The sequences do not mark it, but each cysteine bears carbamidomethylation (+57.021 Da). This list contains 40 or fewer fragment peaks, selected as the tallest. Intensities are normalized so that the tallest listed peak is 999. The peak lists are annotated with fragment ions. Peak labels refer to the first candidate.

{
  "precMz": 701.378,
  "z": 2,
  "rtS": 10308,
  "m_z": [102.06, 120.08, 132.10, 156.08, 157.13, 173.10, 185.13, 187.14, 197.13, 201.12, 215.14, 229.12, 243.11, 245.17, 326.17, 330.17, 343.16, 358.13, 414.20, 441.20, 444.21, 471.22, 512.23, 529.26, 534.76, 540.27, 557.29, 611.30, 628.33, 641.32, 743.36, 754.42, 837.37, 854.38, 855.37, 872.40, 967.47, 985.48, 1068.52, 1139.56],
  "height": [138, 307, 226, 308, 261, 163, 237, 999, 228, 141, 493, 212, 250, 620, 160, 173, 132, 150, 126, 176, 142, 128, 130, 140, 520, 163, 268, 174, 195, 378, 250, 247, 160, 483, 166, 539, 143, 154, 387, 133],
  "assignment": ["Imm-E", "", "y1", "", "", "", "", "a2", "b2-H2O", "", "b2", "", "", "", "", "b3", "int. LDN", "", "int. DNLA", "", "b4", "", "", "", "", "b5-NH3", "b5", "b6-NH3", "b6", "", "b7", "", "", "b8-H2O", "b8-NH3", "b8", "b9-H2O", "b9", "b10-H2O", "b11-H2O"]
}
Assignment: TLDNLADELTAIL (99%)
Modified residues: none; Chemical formula: C61H104N14O23; Calculated monoisotopic mass: 1400.7399 Da; Explained intensity: 55%; Protein match: Guanylate-binding protein 6 (GBP6, Q6ZN66); Protein positions: 596-608; Peptide ends: one end was not made by the enzyme

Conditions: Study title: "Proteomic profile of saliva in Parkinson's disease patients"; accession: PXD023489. The sample material stems from Homo sapiens. The study asks whether the salivary proteome differs between Parkinson's disease patients and age- and sex-matched healthy controls, as a potential source of biomarkers. Saliva from 24 patients and 15 controls was analysed by label-free LC-MS/MS, and upstream regulators were predicted. The sample: material: saliva. Proteins were cut into peptides with trypsin. Acquisition was done on Q Exactive.